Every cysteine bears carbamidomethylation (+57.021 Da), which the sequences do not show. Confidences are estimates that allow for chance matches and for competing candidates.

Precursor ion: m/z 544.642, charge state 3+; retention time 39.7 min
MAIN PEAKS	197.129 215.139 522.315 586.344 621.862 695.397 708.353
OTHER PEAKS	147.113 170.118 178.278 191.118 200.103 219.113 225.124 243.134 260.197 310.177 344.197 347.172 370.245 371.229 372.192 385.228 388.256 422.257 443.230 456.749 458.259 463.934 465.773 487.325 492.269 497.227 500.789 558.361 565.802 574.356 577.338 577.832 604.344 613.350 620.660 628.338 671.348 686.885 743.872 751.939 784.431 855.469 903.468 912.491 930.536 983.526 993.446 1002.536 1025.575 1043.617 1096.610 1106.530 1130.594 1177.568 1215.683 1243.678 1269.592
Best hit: EIFAQLSREAVQIK
Chance of being right: 99%
Modifications: none | Molecular formula: C73H122N20O22 | Theoretical neutral mass: 1630.9043 Da | Share of listed intensity explained: 73% | Backbone bonds with an ion: 12 of 13 | Precursor neutral mass: 1630.904 Da
Marked peaks: 147.11: y1 | 191.12: internal FA-CO | 200.10: internal AQ | 215.14: a2 | 219.11: internal FA | 225.12: b2-H2O | 243.13: b2 | 260.20: y2 | 347.17: internal FAQ | 370.25: y3-H2O | 371.23: y3-NH3 | 372.19: b3-H2O | 388.26: y3 | 422.26: y7^2 | 443.23: b4-H2O | 463.93: y12^3 | 465.77: y8^2 | 487.33: y4 | 522.32: y9^2 | 558.36: y5 | 577.34: y10-H2O^2 | 577.83: y10-NH3^2 | 586.34: y10^2 | 613.35: y11-NH3^2 | 621.86: y11^2 | 686.89: y12-NH3^2 | 695.40: y12^2 | 751.94: y13^2 | 930.54: y8 | 1043.62: y9

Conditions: Organisms in this study: Homo sapiens and Mus musculus. The study asks how the dioxygenase JMJD5 acts on its targets and identifies arginine hydroxylation of ISY1, which then inhibits PRMT6. These runs analyse ISY1 in the presence of wild-type or catalytically dead JMJD5, in triplicate, presumably to detect the JMJD5-dependent hydroxylation. Conditions of this sample: genotype: JMJD5 catalytically dead mutant. Proteins were proteolysed with trypsin. Mass spectrometer: Orbitrap Fusion Lumos. Fragmentation method: HCD.